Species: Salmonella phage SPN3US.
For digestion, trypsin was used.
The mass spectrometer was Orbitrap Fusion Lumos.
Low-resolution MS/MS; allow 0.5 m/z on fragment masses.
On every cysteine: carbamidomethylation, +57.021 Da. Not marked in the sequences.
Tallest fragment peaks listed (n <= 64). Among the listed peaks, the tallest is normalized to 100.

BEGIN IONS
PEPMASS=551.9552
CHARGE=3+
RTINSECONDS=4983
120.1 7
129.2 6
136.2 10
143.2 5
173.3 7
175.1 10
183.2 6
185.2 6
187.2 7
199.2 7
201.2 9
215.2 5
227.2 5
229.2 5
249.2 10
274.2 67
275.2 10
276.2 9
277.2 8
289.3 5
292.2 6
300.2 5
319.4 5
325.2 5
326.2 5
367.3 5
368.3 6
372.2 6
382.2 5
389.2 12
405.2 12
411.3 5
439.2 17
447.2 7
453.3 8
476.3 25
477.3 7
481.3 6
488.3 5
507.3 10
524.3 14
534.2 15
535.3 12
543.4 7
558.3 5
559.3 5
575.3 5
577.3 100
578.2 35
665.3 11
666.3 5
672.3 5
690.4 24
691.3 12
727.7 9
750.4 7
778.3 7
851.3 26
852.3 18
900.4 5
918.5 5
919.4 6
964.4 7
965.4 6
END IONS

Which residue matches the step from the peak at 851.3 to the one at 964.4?
Delta = 113.1; match: leucine or isoleucine (L/I) (residue mass 113.1).

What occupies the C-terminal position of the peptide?
R = arginine.

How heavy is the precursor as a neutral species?
The neutral mass is 1652.844 Da, from (m/z − 1.00728) × 3.

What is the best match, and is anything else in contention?
IYQM[Oxidation]LADLITSDVR
Estimated confidence: 0.99

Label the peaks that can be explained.
175.1 y(1), 274.2 y(2), 389.2 y(3), 476.3 y(4), 577.3 y(5), 690.4 y(6), 918.5 y(8), 405.2 b(3), 665.3 b(5), 851.3 b(7), 964.4 b(8), 372.2 y(3)-NH3, 559.3 y(5)-H2O, 534.2 b(4)-H2O, 249.2 a(2), 524.3 a(4), 136.2 imm Y, 477.3 y(4)+i, 578.2 y(5)+i, 666.3 b(5)+i, 691.3 y(6)+i

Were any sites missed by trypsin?
It has none.